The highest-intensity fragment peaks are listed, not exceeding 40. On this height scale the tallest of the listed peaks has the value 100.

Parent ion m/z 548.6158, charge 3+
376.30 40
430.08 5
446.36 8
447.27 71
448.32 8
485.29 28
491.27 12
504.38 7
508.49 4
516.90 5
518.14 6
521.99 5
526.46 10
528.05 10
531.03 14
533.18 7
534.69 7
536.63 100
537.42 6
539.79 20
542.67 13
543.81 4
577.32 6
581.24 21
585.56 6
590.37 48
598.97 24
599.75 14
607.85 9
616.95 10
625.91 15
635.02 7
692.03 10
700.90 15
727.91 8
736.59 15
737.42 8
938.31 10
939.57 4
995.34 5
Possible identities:
1) TAAWEHAGGNTTAK(tmt) 65%
Marked peaks: 376.30 -> y1, 447.27 -> y2, 448.32 -> y2 13C, 491.27 -> y12^3+, 539.79 -> b11-H2O^2+, 542.67 -> p-H2O^3+, 590.37 -> b12-H2O^2+, 607.85 -> y10^2+, 625.91 -> b13-H2O^2+, 635.02 -> b13^2+, 692.03 -> y11-H2O^2+, 700.90 -> y11^2+, 736.59 -> y12^2+, 995.34 -> b10

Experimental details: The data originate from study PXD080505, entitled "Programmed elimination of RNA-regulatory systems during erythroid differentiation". The study covers Homo sapiens and Mus musculus. Experimental condition: material: sorted blood reticulocytes; method: TMT multiplexed, SPS-MS3 with FAIMS; fraction: BPRP fraction 07. Digestion protease: trypsin. Fragment ions were generated by CID. Fragment m/z values are accurate only to about 0.5.